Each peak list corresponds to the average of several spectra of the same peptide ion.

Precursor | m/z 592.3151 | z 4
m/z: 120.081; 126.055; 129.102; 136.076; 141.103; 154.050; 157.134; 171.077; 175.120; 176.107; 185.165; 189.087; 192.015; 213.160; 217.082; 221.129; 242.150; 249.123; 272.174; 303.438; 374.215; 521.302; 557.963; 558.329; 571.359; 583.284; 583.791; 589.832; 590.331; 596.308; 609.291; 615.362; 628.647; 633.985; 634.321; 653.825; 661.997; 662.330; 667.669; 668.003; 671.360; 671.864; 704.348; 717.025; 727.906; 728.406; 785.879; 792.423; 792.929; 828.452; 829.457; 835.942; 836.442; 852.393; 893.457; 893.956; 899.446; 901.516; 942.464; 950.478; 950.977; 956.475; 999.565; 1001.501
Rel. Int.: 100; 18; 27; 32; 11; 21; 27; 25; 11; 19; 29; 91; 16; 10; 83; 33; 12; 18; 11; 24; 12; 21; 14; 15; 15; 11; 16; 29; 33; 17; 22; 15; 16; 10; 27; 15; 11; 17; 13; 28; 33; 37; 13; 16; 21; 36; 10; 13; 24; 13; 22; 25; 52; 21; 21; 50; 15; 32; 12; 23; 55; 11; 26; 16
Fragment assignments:
136.08  imm Y
175.12  y1
185.17  a2
213.16  b2
374.22  y3
558.33  y5
653.83  y11²⁺
704.35  y12²⁺
785.88  y13²⁺
899.45  y15²⁺
Top hit: VLDKILNYTNTEM(ox)KEAIAQR
ID confidence: high
Modified residues: oxidation on M13
Chemical formula: C102H172N28O34S
Calculated monoisotopic mass: 2365.2311 Da
Intensity explained: 10%
Bonds covered: 8 of 19
Species: Escherichia coli

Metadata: Species of origin: Escherichia coli. Peptides were fragmented with HCD.